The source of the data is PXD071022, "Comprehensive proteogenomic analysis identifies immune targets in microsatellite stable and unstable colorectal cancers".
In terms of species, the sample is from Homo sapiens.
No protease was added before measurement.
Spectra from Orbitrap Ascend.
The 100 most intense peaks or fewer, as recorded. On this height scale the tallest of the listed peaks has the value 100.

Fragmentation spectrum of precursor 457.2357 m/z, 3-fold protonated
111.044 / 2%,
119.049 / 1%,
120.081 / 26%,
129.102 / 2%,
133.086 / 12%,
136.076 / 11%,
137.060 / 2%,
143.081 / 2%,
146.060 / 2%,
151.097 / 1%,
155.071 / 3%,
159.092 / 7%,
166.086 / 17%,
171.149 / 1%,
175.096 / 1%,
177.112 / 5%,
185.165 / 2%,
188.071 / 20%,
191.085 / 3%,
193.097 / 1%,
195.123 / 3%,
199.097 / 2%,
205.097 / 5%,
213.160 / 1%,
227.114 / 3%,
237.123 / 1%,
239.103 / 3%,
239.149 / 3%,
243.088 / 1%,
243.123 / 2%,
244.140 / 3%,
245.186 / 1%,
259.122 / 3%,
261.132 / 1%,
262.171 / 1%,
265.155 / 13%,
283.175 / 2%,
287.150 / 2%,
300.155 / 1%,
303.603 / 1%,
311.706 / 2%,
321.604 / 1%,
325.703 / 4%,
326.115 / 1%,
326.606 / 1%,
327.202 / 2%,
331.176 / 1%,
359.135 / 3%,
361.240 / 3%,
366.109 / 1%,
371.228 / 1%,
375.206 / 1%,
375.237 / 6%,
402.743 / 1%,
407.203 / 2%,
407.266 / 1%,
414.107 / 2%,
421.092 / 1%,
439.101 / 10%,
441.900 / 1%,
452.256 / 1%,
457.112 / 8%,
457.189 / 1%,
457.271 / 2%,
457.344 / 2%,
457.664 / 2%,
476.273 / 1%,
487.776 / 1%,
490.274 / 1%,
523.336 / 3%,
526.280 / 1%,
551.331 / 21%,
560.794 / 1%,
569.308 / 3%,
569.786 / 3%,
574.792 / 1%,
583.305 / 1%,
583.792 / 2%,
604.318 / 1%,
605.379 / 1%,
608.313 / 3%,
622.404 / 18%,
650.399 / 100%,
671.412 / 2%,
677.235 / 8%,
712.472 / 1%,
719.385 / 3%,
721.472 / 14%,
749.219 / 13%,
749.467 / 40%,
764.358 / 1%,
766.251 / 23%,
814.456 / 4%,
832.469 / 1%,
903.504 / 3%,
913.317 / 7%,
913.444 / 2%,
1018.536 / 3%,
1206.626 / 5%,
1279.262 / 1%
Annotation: [(120.081, "immonium F"), (136.076, "immonium Y"), (159.092, "immonium W"), (205.097, "y(1)"), (407.203, "b(3)"), (452.256, "b(8) 2+"), (574.792, "b(10)-NH3 2+"), (583.305, "b(10) 2+"), (719.385, "b(6)"), (814.456, "b(7)-H2O"), (832.469, "b(7)"), (903.504, "b(8)"), (1018.536, "b(9)"), (1206.626, "y(10)")]
Candidate peptides:
1. YSRPSKLADFW: very likely
Calculated monoisotopic mass: 1368.6826 Da | Precursor mass error: +1.9 ppm | Backbone bonds with an ion: 7 of 10 | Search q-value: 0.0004 | Protein match: Transport and Golgi organization protein 2 homolog (TANGO2, Q6ICL3) | Taxon: Homo sapiens